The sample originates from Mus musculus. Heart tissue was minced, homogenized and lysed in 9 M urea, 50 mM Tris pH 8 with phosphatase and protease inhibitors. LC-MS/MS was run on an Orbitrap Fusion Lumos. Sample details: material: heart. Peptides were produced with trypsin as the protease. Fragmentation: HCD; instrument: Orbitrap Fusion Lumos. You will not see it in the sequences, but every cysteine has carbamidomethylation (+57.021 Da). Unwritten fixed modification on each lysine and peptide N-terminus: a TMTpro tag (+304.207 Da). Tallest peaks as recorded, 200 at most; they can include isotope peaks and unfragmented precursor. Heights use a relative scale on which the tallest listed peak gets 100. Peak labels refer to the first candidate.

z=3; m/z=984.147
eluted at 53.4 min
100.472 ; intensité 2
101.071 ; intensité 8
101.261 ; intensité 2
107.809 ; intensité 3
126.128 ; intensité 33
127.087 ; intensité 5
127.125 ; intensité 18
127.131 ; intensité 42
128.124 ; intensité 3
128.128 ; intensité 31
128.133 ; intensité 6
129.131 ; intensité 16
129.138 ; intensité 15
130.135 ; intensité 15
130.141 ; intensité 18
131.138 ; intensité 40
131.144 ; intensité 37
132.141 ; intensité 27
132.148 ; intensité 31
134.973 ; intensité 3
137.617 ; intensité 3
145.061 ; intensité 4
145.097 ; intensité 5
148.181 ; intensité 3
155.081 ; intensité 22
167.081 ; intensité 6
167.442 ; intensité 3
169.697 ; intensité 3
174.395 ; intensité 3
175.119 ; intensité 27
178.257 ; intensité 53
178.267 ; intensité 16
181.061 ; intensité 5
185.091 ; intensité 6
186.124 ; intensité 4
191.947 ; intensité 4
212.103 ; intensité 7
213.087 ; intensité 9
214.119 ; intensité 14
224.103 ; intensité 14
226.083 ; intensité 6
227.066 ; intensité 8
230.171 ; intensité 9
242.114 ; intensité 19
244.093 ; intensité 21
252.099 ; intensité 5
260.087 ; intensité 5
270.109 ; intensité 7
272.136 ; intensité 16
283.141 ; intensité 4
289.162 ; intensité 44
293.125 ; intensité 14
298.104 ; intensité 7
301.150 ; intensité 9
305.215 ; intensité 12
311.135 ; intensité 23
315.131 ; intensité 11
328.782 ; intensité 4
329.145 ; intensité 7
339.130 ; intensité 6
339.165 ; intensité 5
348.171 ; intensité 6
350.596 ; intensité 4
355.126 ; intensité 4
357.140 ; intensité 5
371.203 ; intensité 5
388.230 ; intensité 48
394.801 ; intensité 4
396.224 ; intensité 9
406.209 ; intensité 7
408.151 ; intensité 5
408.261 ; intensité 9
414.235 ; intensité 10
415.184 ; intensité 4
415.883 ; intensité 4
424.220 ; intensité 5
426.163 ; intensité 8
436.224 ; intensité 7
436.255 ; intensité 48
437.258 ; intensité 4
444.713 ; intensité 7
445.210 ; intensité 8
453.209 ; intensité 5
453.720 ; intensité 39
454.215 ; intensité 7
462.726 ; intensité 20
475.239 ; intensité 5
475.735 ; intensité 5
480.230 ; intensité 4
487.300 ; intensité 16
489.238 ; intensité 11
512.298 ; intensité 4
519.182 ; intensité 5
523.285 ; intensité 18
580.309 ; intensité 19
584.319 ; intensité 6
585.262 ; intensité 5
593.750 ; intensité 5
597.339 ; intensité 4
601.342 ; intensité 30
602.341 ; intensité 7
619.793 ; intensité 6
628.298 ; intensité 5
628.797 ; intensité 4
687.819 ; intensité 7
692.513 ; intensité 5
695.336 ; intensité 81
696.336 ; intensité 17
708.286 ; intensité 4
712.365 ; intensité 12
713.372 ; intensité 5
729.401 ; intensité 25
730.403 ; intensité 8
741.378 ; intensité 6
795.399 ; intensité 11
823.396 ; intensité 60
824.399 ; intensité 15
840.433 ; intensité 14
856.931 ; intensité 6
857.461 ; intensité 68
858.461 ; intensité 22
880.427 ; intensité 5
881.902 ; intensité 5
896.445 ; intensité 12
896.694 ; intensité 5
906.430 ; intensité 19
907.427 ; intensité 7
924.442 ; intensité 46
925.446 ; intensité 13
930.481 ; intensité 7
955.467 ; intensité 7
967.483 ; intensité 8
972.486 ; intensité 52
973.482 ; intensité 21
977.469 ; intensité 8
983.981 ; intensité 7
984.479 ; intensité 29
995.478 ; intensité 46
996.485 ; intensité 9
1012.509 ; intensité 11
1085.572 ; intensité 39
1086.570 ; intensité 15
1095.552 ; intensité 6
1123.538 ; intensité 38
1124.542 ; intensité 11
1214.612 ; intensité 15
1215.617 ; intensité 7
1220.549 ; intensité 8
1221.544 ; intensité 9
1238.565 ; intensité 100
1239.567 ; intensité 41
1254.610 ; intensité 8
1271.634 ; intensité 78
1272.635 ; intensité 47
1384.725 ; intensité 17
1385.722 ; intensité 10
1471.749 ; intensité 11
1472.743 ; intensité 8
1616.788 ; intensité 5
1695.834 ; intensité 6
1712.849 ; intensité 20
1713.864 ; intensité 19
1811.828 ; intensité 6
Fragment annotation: {"1238.565": "b9", "695.336": "b4", "1271.634": "y11", "857.461": "y7", "823.396": "b5", "972.486": "y8", "388.230": "y3", "436.255": "b1", "1272.635": "y11 isotope", "924.442": "b6", "995.478": "b7", "289.162": "y2", "127.131": "reporter ion", "1239.567": "b9 isotope", "131.138": "reporter ion", "1085.572": "y9", "1123.538": "b8", "131.144": "reporter ion", "126.128": "reporter ion", "128.128": "reporter ion", "132.148": "reporter ion", "601.342": "y5", "175.119": "y1", "132.141": "reporter ion", "729.401": "y6", "155.081": "internal-PG", "858.461": "y7 isotope", "244.093": "internal-DQ", "973.482": "y8 isotope", "1712.849": "y16", "580.309": "b3", "242.114": "internal-PGS", "1713.864": "y16 isotope", "906.430": "b6-H2O", "130.141": "reporter ion", "523.285": "b2", "127.125": "reporter ion", "1384.725": "y12", "696.336": "b4 isotope", "129.131": "reporter ion", "487.300": "y4", "272.136": "y2-NH3", "824.399": "b5 isotope", "130.135": "reporter ion", "1214.612": "y10", "1086.570": "y9 isotope", "129.138": "reporter ion", "214.119": "internal-NV", "224.103": "internal-PGS-H2O", "840.433": "y7-NH3", "925.446": "b6 isotope", "896.445": "a6", "305.215": "intact tag", "315.131": "internal-AQD", "1124.542": "b8 isotope", "1471.749": "y13", "795.399": "a5", "1385.722": "y12 isotope", "408.261": "a1", "996.485": "b7 isotope", "213.087": "internal-DP", "301.150": "internal-QTA", "1221.544": "b9-NH3", "1254.610": "y11-NH3", "977.469": "b7-H2O", "730.403": "y6 isotope", "1220.549": "b9-H2O", "1472.743": "y13 isotope", "101.071": "imm Q", "967.483": "a7", "270.109": "internal-DPG", "1215.617": "y10 isotope", "602.341": "y5 isotope", "329.145": "internal-PGSS", "955.467": "y8-NH3", "907.427": "b6-H2O isotope", "1695.834": "y16-NH3", "856.931": "y16^2+", "584.319": "y5-NH3", "185.091": "internal-DP-CO", "128.133": "reporter ion", "357.140": "internal-DPGS", "127.087": "internal-PG-CO", "260.087": "internal-SGD", "371.203": "y3-NH3", "437.258": "b1 isotope", "283.141": "internal-QTA-H2O", "415.184": "internal-GELD", "186.124": "internal-NV-CO", "145.061": "internal-SG", "128.124": "reporter ion"}
Interpretation: MSGDQTAQDPGSSLGELDQQNVVNR - almost certain, 99%
Modifications: only the fixed ones | Calculated monoisotopic mass: 2949.4059 Da | Share of listed intensity explained: 77% | Backbone bonds with an ion: 22 of 24 | Source protein: Perilipin-5 (Plin5, Q8BVZ1) | Position in protein: 16-40 | Organism: Mus musculus | Stretches of unproven order: P10-S12